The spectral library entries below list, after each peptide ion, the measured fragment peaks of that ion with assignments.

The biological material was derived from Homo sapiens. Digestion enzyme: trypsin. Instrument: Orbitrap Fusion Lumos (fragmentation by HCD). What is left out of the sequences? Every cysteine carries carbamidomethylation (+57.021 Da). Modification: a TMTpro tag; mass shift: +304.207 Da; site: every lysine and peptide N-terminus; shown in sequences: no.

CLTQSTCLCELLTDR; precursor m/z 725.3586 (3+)
175.119 <116> y1
178.400 <28>
178.403 <105>
178.410 <999>
246.127 <45>
262.086 <30> internal TC
290.080 <34> internal CE
290.146 <29> y2
331.187 <98>
339.700 <25>
340.192 <89>
391.193 <106> y3
395.216 <42>
403.164 <37> internal LCE
438.732 <59>
447.737 <25>
465.245 <183> b1
480.251 <36>
504.277 <110> y4
578.329 <169> b2
617.361 <116> y5
661.367 <99> b3-H2O
679.377 <156> b3
746.404 <94> y6
807.435 <111> b4
876.457 <36> b5-H2O
894.466 <43> b5
906.434 <225> y7
977.502 <34> b6-H2O
995.513 <31> b6
1019.518 <132> y8
1155.544 <28> b7
1179.548 <122> y9
1280.596 <45> y10
1281.597 <55> y10 isotope
1331.612 <28>
1332.606 <28>
1367.628 <47> y11
1368.632 <88>
1820.904 <40>
Conf.: 0.99

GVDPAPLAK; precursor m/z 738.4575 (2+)
178.406 <167>
178.412 <69>
230.170 <121>
232.177 <25>
233.180 <40>
305.214 <59> tag ion
362.236 <110> b1
388.288 <23>
433.310 <66> a2
451.321 <211> y1
461.305 <142> b2
504.346 <23> y2-H2O
522.358 <171> y2
572.357 <26>
575.329 <25>
576.332 <999> b3
577.376 <25>
635.442 <31> y3
673.385 <31> b4
716.427 <74> a5
729.453 <28> precursor-H2O²⁺
732.495 <637> y4
740.448 <45>
744.421 <261> b5
745.466 <37>
803.532 <61> y5
900.584 <789> y6
926.563 <26> a7
954.558 <80> b7
1015.610 <83> y7
1025.595 <81> b8
1114.679 <22> y8
1171.700 <36>
1246.745 <52>
1313.779 <41>
1314.773 <167>
1315.771 <217>
1318.781 <125>
1319.785 <171>
1320.789 <238>
Conf.: 0.99

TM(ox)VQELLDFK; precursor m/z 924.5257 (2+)
178.405 <718>
178.412 <621>
230.170 <102>
305.214 <67> tag ion
406.262 <100> b1
451.320 <170> y1
489.300 <52> b2-CH4SO
553.298 <85> b2
588.368 <51> b3-CH4SO
588.404 <56>
598.389 <343> y2
599.839 <64>
652.366 <51> b3
713.415 <177> y3
716.426 <59> b4-CH4SO
751.468 <142>
826.500 <114> y4
845.469 <108> b5-CH4SO
883.521 <80>
892.526 <999> precursor-CH4SO²⁺
909.467 <112> b5
939.584 <106> y5
958.553 <104> b6-CH4SO
1022.551 <77> b6
1068.626 <85> y6
1071.635 <91> b7-CH4SO
1186.663 <196> b8-CH4SO
1196.682 <64> y7
1250.662 <111> b8
1333.735 <59> b9-CH4SO
1352.772 <93>
1622.910 <108>
1623.910 <200>
1626.919 <102>
1627.924 <118>
1628.926 <225>
1686.901 <56>
1687.906 <97>
1690.915 <57>
1692.923 <93>
Conf.: 0.99